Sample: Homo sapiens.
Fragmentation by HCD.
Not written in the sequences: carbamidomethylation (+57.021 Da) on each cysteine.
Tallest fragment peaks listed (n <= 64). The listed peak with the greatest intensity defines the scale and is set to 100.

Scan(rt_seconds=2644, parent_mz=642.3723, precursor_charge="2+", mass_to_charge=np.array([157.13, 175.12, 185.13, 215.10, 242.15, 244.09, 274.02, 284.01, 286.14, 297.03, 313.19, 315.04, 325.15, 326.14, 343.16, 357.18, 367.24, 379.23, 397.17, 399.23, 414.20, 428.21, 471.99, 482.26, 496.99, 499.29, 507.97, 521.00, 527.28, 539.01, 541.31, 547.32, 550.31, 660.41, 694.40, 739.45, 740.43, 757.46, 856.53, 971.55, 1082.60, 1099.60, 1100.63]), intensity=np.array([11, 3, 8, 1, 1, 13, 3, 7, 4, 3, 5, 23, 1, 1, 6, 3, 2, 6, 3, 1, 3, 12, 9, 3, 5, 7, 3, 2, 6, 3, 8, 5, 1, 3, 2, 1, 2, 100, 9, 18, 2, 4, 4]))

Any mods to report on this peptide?
No reportable modification.

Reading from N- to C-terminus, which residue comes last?
Arginine, written R.

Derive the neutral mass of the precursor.
It comes to 1282.730 Da, via (m/z − 1.00728) × 2.

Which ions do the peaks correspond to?
175.12 [y1] | 547.32 [y5] | 660.41 [y6] | 757.46 [y7] | 379.23 [y7²⁺] | 856.53 [y8] | 971.55 [y9] | 1099.60 [y10] | 550.31 [y10²⁺] | 185.13 [b2] | 313.19 [b3] | 428.21 [b4] | 527.28 [b5] | 739.45 [y7-H2O] | 740.43 [y7-NH3] | 541.31 [y10-H2O²⁺] | 157.13 [a2] | 499.29 [a5] | 215.10 [DV internal] | 242.15 [LQ internal] | 244.09 [QD internal] | 343.16 [QDV internal] | 357.18 [LQD internal]

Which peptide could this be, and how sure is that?
ALQDVPLSSVVR
Confidence: 99%

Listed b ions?
b2, b3, b4 and b5.

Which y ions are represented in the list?
y1, y5, y6, y7, y8, y9 and y10.